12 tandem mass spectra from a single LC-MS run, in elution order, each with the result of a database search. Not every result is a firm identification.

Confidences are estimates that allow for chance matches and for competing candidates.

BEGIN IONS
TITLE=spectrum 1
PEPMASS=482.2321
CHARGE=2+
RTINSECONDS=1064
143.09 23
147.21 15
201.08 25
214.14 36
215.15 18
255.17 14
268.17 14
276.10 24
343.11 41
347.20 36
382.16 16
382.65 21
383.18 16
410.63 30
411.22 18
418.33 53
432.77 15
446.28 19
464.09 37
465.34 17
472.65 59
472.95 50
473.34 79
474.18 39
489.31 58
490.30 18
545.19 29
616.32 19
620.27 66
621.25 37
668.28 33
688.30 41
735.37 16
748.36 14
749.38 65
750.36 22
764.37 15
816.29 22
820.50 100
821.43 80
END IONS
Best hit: AAAEMAAAEK with an M+1 precursor
P(correct): 99%
Calculated mass: 961.4539 Da
Taxon: Prymnesium parvum
Order taken from the database: none
Fragment ions: 147.21 [y(1)], 276.10 [y(2)], 347.20 [y(3)], 418.33 [y(4)], 489.31 [y(5)], 620.27 [y(6)], 749.38 [y(7)], 820.50 [y(8)], 410.63 [y(8)++], 143.09 [b(2)], 214.14 [b(3)], 343.11 [b(4)], 545.19 [b(6)], 616.32 [b(7)], 816.29 [b(9)], 446.28 [y(9)++ or a(5)], 472.65 [prec-H2O++], 490.30 [y(5) 13C], 750.36 [y(7) 13C]

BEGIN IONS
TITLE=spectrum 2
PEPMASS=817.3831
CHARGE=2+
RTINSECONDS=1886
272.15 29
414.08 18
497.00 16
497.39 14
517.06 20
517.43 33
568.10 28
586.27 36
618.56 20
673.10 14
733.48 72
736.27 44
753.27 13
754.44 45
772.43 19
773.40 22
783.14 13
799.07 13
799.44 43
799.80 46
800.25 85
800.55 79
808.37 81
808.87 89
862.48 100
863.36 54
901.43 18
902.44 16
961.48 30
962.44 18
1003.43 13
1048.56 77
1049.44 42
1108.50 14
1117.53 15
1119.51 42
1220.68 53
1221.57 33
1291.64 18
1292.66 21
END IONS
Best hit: AEAAATASVEDTGANGAK
P(correct): 99%
Calculated mass: 1632.7591 Da
Taxon: Prymnesium parvum
Order taken from the database: A1-A3, G13-K18
Fragment ions: 517.43 [y(6)], 618.56 [y(7)], 733.48 [y(8)], 862.48 [y(9)], 961.48 [y(10)], 1048.56 [y(11)], 1119.51 [y(12)], 1220.68 [y(13)], 1291.64 [y(14)], 272.15 [b(3)], 414.08 [b(5)], 586.27 [b(7)], 772.43 [b(9)], 901.43 [b(10)], 1117.53 [b(12)], 497.39 [b(6)-H2O], 754.44 [b(9)-H2O], 673.10 [y(15)-H2O++ or b(8)], 808.87 [prec-H2O++], 863.36 [y(9) 13C], 962.44 [y(10) 13C], 1049.44 [y(11) 13C], 1221.57 [y(13) 13C]

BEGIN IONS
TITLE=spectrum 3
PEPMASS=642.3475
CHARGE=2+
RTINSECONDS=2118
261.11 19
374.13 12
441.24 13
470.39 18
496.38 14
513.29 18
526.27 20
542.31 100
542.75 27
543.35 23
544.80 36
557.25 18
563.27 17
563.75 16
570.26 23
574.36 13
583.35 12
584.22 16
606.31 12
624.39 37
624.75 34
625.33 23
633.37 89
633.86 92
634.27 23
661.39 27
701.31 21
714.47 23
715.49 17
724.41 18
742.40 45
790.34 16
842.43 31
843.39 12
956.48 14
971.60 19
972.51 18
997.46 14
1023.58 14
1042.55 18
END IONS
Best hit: VAAAEQATPALNK
P(correct): 99%
Calculated mass: 1282.6881 Da
Taxon: Prymnesium parvum
Order taken from the database: V1-A2, A7-T8, P9-A10, N12-K13
Fragment ions: 261.11 [y(2)], 374.13 [y(3)], 542.31 [y(5)], 714.47 [y(7)], 842.43 [y(8)], 971.60 [y(9)], 1042.55 [y(10)], 557.25 [y(11)++], 570.26 [b(6)], 742.40 [b(8)], 1023.58 [b(11)], 724.41 [b(8)-H2O], 633.37 [prec-H2O++], 843.39 [y(8) 13C]

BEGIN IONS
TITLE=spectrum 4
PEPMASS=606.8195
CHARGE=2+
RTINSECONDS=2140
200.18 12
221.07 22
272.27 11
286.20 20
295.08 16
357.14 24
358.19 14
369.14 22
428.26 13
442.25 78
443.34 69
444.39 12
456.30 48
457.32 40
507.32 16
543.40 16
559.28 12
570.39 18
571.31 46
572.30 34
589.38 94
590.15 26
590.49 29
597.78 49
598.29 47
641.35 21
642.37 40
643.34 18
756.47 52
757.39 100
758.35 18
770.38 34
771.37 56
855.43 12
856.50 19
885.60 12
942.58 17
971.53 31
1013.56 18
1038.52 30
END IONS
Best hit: VADAVDAQPVAR with an M+1 precursor
P(correct): 99%
Calculated mass: 1210.6306 Da
Taxon: Prymnesium parvum
Order taken from the database: V1-D3, P9-R12
Fragment ions: 442.25 [y(4)], 570.39 [y(5)], 641.35 [y(6)], 756.47 [y(7)], 855.43 [y(8)], 286.20 [b(3)], 357.14 [b(4)], 456.30 [b(5)], 571.31 [b(6)], 642.37 [b(7)], 770.38 [b(8)], 428.26 [a(5) or y(8)++], 597.78 [prec-H2O++], 643.34 [b(7) 13C]

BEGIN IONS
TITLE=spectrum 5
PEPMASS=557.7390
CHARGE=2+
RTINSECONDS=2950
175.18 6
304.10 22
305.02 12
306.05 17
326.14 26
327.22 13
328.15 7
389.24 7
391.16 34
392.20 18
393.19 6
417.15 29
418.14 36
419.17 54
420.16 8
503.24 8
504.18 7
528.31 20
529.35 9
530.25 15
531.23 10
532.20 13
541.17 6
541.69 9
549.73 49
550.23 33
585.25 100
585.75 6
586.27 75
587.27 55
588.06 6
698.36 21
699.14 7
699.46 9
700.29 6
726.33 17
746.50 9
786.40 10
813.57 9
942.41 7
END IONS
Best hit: C(+39.99)C(+57.02)LIGHSER
P(correct): 75%
Fragment ions: 175.18 [y(1)], 391.16 [y(3)], 528.31 [y(4)], 585.25 [y(5)], 698.36 [y(6)], 417.15 [b(3)], 530.25 [b(4)], 389.24 [a(3)], 304.10 [b(2) or y(2)], 529.35 [y(4) 13C]

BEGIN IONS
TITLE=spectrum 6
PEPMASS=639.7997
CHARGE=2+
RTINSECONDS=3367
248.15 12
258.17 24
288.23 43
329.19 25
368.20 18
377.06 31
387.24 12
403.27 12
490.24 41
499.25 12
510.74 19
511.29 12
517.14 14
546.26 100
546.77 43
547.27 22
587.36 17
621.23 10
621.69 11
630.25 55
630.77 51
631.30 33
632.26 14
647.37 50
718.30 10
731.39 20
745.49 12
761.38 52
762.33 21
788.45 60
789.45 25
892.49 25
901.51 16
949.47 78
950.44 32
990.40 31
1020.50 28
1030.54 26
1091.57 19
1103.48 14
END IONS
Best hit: SVAAGMNPM(+15.99)DLR with an M+1 precursor
P(correct): 95%
Calculated mass: 1276.5904 Da
Taxon: Prymnesium parvum
Order taken from the database: S1-V2, P8-M9
Fragment ions: 288.23 [y(2)], 403.27 [y(3)], 647.37 [y(5)], 761.38 [y(6)], 892.49 [y(7)], 949.47 [y(8)], 1020.50 [y(9)], 510.74 [y(9)++], 1091.57 [y(10)], 546.26 [y(10)++], 258.17 [b(3)], 329.19 [b(4)], 517.14 [b(6)], 990.40 [b(10)], 1103.48 [b(11)], 368.20 [b(5)-H2O], 499.25 [b(6)-H2O], 630.25 [prec-H2O++], 762.33 [y(6) 13C], 950.44 [y(8) 13C]

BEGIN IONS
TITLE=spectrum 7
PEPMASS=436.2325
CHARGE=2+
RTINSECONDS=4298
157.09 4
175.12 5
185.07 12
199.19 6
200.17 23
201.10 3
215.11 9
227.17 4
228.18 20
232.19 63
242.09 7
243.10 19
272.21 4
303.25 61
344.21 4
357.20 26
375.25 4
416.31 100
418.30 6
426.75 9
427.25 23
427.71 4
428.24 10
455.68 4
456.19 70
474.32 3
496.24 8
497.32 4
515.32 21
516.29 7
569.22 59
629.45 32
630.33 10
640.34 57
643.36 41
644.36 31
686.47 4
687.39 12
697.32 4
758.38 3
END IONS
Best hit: (+27.99)-GVGDVIAGR
P(correct): 90%
Calculated mass: 870.4559 Da
Taxon: Prymnesium parvum
Order taken from the database: G1-V2
Fragment ions: 175.12 [y(1)], 232.19 [y(2)], 303.25 [y(3)], 416.31 [y(4)], 515.32 [y(5)], 630.33 [y(6)], 687.39 [y(7)], 344.21 [y(7)++], 185.07 [b(2)], 242.09 [b(3)], 357.20 [b(4)], 456.19 [b(5)], 569.22 [b(6)], 640.34 [b(7)], 697.32 [b(8)], 215.11 [y(2)-NH3], 427.25 [prec-H2O++], 516.29 [y(5) 13C]

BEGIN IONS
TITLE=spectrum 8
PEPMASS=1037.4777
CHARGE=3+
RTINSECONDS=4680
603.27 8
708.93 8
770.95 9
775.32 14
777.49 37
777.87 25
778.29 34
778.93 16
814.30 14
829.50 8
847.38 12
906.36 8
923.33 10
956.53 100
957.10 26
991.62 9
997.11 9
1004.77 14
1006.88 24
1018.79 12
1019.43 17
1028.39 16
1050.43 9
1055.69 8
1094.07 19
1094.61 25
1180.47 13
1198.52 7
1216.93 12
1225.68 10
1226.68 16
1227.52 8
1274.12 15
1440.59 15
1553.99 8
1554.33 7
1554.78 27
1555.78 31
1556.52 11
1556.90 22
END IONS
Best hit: TQGFENDMSSTPPVYAEEAPVKPSEEAAK with an M+1 precursor
P(correct): 90%
Calculated mass: 3108.4234 Da
Taxon: Prymnesium parvum
Order taken from the database: T1-Q2, G3-E5, D7-M8, P12-A19, P20-K29
Fragment ions: 1055.69 [y(10)], 956.53 [y(18)++], 1006.88 [y(19)++], 1050.43 [y(20)++], 1094.07 [y(21)++], 1216.93 [y(23)++], 1274.12 [y(24)++], 1440.59 [y(27)++], 923.33 [b(8)], 1198.52 [b(11)], 1028.39 [b(19)++], 775.32 [b(7)-NH3], 906.36 [b(8)-NH3], 1180.47 [b(11)-H2O]

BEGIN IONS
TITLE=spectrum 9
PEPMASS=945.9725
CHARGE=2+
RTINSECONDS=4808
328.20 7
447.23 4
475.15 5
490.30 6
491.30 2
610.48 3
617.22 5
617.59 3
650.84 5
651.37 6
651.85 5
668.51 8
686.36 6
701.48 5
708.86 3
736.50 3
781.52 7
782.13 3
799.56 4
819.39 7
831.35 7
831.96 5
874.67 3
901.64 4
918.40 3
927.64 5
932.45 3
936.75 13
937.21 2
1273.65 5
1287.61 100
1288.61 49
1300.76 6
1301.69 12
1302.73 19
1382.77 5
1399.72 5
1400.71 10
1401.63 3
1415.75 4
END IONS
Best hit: VEVFKPEEISDEELAR with an M+1 precursor
P(correct): 99%
Calculated mass: 1888.9418 Da
Taxon: Prymnesium parvum
Order taken from the database: V1-E2, P6-E8, S10-D11, E12-R16
Fragment ions: 617.22 [y(5)], 819.39 [y(7)], 932.45 [y(8)], 1287.61 [y(11)], 1415.75 [y(12)], 782.13 [y(13)++], 831.35 [y(14)++], 328.20 [b(3)], 475.15 [b(4)], 1273.65 [b(11)], 447.23 [a(4)], 936.75 [prec-H2O++], 1288.61 [y(11) 13C]

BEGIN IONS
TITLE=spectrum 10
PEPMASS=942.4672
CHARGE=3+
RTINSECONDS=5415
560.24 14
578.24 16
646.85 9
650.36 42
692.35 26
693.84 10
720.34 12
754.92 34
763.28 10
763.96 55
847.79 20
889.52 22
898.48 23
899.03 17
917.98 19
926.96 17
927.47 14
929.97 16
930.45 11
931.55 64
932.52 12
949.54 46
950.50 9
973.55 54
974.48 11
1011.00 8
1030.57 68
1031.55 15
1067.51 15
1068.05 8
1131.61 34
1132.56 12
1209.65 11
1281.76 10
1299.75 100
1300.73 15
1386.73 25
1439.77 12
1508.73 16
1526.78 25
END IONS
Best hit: (+27.99)-IFLHHSSVPYTESPATGPAITESEVK
P(correct): 30%
Fragment ions: 692.35 [y(6)], 973.55 [y(9)], 1030.57 [y(10)], 1131.61 [y(11)], 1299.75 [y(13)], 650.36 [y(13)++], 1386.73 [y(14)], 693.84 [y(14)++], 949.54 [b(8)], 1209.65 [b(10)], 1439.77 [b(12)], 720.34 [b(12)++], 1526.78 [b(13)], 763.96 [b(13)++], 847.79 [b(15)++], 898.48 [b(16)++], 926.96 [b(17)++], 1011.00 [b(19)++], 1067.51 [b(20)++], 929.97 [y(18)-H2O++], 931.55 [b(8)-H2O], 1508.73 [b(13)-H2O], 754.92 [b(13)-H2O++], 917.98 [b(17)-H2O++], 763.28 [b(6) or y(22)+++], 889.52 [b(16)-H2O++ or y(25)-H2O+++], 1281.76 [b(24)-H2O++ or y(13)-H2O], 932.52 [b(8)-H2O 13C], 950.50 [b(8) 13C], 974.48 [y(9) 13C], 1031.55 [y(10) 13C], 1132.56 [y(11) 13C], 1300.73 [y(13) 13C]

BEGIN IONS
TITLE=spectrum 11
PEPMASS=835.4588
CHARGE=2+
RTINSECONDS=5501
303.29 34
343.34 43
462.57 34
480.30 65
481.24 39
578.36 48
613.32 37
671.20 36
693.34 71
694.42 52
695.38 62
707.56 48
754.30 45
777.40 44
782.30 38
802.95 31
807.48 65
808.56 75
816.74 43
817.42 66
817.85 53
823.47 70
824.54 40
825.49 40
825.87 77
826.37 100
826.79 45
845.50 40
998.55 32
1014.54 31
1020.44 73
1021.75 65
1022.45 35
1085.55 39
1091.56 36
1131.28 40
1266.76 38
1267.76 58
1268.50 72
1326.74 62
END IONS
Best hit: DGTQFVNVLTLHPVK with an M+2 precursor
P(correct): 95%
Calculated mass: 1666.9043 Da
Taxon: Prymnesium parvum
Order taken from the database: D1-Q4, F5-V8, L9-L11, P13-K15
Fragment ions: 343.34 [y(3)], 480.30 [y(4)], 807.48 [y(7)], 1266.76 [y(11)], 825.49 [prec-H2O++]

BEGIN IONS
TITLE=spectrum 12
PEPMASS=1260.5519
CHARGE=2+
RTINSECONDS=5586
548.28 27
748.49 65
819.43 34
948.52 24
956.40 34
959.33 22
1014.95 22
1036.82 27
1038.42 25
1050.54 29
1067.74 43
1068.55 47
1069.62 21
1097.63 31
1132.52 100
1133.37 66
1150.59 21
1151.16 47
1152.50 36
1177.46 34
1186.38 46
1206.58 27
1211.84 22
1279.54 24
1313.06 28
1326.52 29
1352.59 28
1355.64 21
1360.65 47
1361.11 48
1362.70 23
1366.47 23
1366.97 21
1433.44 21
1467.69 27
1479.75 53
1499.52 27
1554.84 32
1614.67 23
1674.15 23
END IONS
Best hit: SLSNTDAESFTSFPSEASIDEER with an M+1 precursor
P(correct): 90%
Calculated mass: 2518.0983 Da
Taxon: Prymnesium parvum
Order taken from the database: S1-S9, T11-S12, P14-S15, S18-I19, D20-R23
Fragment ions: 548.28 [y(4)], 748.49 [y(6)], 819.43 [y(7)], 948.52 [y(8)], 1132.52 [y(10)], 1279.54 [y(11)], 1467.69 [y(13)], 1614.67 [y(14)], 1050.54 [y(19)-H2O++], 1133.37 [y(10) 13C]

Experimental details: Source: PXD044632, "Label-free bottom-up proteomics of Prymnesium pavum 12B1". The sample was taken from Prymnesium parvum. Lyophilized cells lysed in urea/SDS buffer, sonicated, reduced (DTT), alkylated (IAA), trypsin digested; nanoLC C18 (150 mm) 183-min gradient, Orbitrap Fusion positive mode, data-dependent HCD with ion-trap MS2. Sample conditions: strain: 12B1; material: lyophilized cell pellet; extract: tryptic peptides (urea/SDS lysate). Proteins were digested with trypsin. Mass spectrometer: Orbitrap Fusion. Fragmentation method: CID. Fragment tolerance: 0.5 m/z.